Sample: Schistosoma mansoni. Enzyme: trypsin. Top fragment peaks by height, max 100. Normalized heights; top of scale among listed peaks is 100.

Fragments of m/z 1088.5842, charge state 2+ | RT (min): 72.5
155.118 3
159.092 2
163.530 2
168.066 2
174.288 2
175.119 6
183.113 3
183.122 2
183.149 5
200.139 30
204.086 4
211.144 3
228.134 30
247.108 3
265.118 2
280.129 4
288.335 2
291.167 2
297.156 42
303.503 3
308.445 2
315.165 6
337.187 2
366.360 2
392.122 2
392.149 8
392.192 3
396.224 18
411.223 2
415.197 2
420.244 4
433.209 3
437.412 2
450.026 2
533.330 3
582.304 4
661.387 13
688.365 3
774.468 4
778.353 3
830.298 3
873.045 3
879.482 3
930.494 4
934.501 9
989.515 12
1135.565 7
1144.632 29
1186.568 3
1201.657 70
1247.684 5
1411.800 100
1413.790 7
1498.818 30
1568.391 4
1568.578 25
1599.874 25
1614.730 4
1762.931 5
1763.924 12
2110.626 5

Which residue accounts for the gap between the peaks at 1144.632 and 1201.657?
Between the peaks lies a gap of 57.025, matching glycine (G), for which the residue mass is 57.021.

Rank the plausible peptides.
{"NISVYTSPIGPLC[Carbamidomethyl]LGALSSVK": "99%"}

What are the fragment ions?
* 1411.800 = y(14)
* 1201.657 = y(12)
* 297.156 = b(3)-18
* 1498.818 = y(15)
* 200.139 = a(2)
* 228.134 = b(2)
* 1144.632 = y(11)
* 1599.874 = y(16)
* 396.224 = b(4)-18
* 661.387 = y(7)
* 934.501 = y(9)
* 315.165 = b(3)
* 183.149 = int. PI-28
* 1762.931 = y(17)
* 774.468 = y(8)
* 420.244 = y(4)
* 211.144 = int. PI
* 533.330 = y(5)
* 247.108 = int. YT-18
* 265.118 = int. YT

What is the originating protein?
LanC-like protein 3 (A0A3Q0KU77), residues 108 to 128 (not unique: other genes encoding it, 1).

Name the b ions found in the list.
b2 and b3.

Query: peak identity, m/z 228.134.
The ion b(2) gives the peak at m/z 228.134; it corresponds to the first 2 residues (NI), charge 1+.

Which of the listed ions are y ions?
y4, y5, y7, y8, y9, y11, y12, y14, y15, y16 and y17.